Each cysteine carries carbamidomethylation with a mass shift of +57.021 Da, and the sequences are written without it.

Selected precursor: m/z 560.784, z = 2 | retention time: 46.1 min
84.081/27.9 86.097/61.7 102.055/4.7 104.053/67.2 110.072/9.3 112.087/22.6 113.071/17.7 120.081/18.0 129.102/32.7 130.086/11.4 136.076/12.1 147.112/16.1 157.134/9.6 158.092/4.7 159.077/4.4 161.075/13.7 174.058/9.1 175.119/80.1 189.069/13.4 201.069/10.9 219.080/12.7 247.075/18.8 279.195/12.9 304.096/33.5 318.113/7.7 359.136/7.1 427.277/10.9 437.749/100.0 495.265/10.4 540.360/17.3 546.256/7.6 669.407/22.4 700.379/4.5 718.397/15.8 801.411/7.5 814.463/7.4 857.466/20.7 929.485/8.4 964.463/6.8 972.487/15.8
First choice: MDGMELLRR [near certain, 98%]
Mods: none
Molecular formula: C45H81N15O14S2
Theoretical neutral mass: 1119.5529 Da
Bonds covered: 5 of 8
Measured neutral mass: 1119.553 Da
Stretches of unproven order: M4-E5, L6-R8
Identified fragments: 175.12: y1 +R | 279.20: y4++ +LLR | 437.75: y7++ +GME | 495.27: y8++ +D | 247.08: b2 +MD | 304.10: b3 +G | 158.09: y1-NH3 | 427.28: y3-NH3 | 540.36: y4-NH3 | 669.41: y5-NH3 | 857.47: y7-NH3 | 972.49: y8-NH3 | 219.08: a2 | 161.08: int. GM-CO | 189.07: int. GM | 318.11: int. GME | 86.10: imm. L/I | 102.06: imm. E | 104.05: imm. M | 112.09: imm. R-NH3

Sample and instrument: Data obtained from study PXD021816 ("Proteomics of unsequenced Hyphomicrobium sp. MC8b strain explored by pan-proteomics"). Biological source: Hyphomicrobium sp. MC8b. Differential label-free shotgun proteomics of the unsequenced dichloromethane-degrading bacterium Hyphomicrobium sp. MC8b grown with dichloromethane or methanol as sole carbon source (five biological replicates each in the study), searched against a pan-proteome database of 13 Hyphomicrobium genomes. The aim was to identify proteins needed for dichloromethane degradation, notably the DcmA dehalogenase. Digest: trypsin. The instrument in this experiment was Q Exactive HF.